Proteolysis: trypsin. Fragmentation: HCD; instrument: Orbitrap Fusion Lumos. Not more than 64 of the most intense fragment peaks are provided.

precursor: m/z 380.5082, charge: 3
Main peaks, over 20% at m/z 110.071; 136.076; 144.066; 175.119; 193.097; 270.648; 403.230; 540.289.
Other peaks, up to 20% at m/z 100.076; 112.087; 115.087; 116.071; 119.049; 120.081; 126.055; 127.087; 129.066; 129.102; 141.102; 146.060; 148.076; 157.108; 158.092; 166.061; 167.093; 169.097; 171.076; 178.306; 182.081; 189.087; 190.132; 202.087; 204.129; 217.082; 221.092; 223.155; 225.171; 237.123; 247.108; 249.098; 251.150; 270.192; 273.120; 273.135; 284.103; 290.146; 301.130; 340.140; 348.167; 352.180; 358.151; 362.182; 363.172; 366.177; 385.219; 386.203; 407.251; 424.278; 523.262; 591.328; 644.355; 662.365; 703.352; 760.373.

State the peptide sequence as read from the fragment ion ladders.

From precursor m/z 380.5082 and charge 3+, the neutral mass comes to 1138.503 Da.

The y series is read from the C-terminus and starts from water plus a proton (19.018):
y1 175.119: +156.101 = R
y2 290.146: +115.027 = D
y3 403.230: +113.084 = L/I
y4 540.289: +137.059 = H
y5 703.352: +163.063 = Y
y6 760.373: +57.021 = G
Taking the last y ion from MH+ leaves 379.14 = a gap of unknown composition

Combined: [379.14]GYHLDR. These steps give only the mass of each gap. Leu and Ile weigh the same, so both are written L.

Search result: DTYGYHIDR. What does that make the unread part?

- DTY: calculated 379.138, observed 379.14
The peptide's calculated mass is 1138.504 Da.

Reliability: 99%
Assignments:
- 136.076: imm. Y
- 110.071: imm. H
- 175.119: y1
- 403.230: y3
- 270.648: y4²⁺
- 540.289: y4
- 193.097: int. YG-CO
- 189.087: a2
- 290.146: y2
- 223.155: int. HI-CO
- 760.373: y6
- 358.151: int. GYH
- 251.150: int. HI
- 301.130: int. YH
- 273.120: y2-NH3
- 158.092: y1-NH3
- 112.087: imm. R-NH3
- 523.262: y4-NH3
- 703.352: y5
- 221.092: int. YG
- 366.177: int. HID
- 352.180: y5²⁺
- 273.135: int. YH-CO
- 385.219: y3-H2O
- 217.082: b2
- 157.108: y1-H2O
- 386.203: y3-NH3